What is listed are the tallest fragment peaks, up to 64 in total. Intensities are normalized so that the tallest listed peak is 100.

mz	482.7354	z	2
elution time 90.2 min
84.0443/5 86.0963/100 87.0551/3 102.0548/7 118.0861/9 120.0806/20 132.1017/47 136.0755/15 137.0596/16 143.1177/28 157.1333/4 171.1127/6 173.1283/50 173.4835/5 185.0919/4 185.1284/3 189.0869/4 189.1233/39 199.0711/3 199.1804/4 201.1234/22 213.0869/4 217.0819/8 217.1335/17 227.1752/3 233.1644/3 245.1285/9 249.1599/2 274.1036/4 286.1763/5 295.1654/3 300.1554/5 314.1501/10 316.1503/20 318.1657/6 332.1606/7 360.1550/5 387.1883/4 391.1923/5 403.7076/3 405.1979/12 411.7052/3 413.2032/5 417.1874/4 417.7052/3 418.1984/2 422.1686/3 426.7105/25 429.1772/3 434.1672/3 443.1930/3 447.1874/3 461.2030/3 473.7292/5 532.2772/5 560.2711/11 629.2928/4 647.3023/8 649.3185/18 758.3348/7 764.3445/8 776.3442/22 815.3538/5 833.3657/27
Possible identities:
1) SLDPFSEGI (very high, 99%)
Modified residues: none | Explained intensity: 77% | Bonds covered: 7 of 8 | From protein: Structural maintenance of chromosomes protein 4 (SMC4, Q9NTJ3) | Protein positions: 1166-1174 | Protein's organism: Homo sapiens | Order not shown by the fragments: S1-L2
Labelled peaks:
mz,ion
84.0443,immonium E-H2O
86.0963,immonium L/I
102.0548,immonium E
120.0806,immonium F
132.1017,y1
171.1127,y2-H2O
173.1283,a2
185.0919,internal DP-CO
189.0869,internal SE-CO
189.1233,y2
199.0711,internal SE-H2O
201.1234,b2
213.0869,internal DP
217.0819,internal SE
217.1335,internal PF-CO
245.1285,internal PF
274.1036,internal SEG
300.1554,y3-H2O
314.1501,internal PFS-H2O
316.1503,b3
318.1657,y3
332.1606,internal PFS
360.1550,internal DPF
387.1883,y4-H2O
405.1979,y4
413.2032,b4
447.1874,internal DPFS
461.2030,internal PFSE
473.7292,precursor-H2O 2+
532.2772,a5
560.2711,b5
629.2928,b6-H2O
647.3023,b6
649.3185,y6
758.3348,b7-H2O
764.3445,y7
776.3442,b7
815.3538,b8-H2O
833.3657,b8

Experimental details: Species of origin: Homo sapiens. Sample conditions: run type: fraction series; strain: SK-N-MC expressing HLA-A*02:01; material: cells; health: Ewing sarcoma; treatment: interferon gamma; dose: 100 IU/mL; time: 24 h; extract: HLA class I peptides (bb7.2 immunoprecipitation); fraction: 6. Undigested sample; no protease applied. Spectra were acquired by HCD fragmentation; the instrument was Orbitrap Fusion.